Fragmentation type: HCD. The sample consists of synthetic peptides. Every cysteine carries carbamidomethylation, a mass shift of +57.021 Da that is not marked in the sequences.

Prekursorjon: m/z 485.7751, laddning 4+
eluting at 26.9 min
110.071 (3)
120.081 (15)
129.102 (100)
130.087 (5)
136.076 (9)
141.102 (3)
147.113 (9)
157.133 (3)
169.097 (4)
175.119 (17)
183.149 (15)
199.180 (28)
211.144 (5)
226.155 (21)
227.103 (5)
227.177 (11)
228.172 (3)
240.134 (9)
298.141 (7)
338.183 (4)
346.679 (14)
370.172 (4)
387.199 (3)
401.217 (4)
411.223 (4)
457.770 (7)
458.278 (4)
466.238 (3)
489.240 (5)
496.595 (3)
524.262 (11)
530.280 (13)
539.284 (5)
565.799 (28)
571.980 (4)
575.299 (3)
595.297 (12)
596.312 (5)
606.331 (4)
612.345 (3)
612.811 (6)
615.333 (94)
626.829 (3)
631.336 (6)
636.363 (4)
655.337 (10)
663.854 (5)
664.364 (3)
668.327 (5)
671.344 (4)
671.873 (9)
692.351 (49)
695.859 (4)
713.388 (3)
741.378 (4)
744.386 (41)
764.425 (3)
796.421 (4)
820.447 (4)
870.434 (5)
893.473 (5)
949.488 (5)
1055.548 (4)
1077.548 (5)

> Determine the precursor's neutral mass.
The expression (m/z − 1.00728) × 4 evaluates to 1939.071 Da.

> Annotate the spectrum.
175.119: y1 +R
338.183: y2 +Y
524.262: y3 +W
595.297: y4 +A
692.351: y5 +P
346.679: y5^2
820.447: y6 +K
949.488: y7 +E
1077.548: y8 +Q
631.336: y10^2 +AL
695.859: y11^2 +E
744.386: y12^2 +P
496.595: y12^3
228.172: b2 +KV
466.238: y7-18^2
211.144: b2-17
298.141: int. PEA
411.223: int. PEAL
539.284: int. PEALQ
668.327: int. PEALQE
136.076: Y immonium

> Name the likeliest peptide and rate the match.
  KVPKPEALQEKPAWYR	confident

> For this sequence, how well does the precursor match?
Theoretical m/z 485.7743; mass error +1.7 ppm.

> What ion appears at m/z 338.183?
The ion observed at m/z 338.183 is y2. It represents the last 2 residues (YR), charge 1+.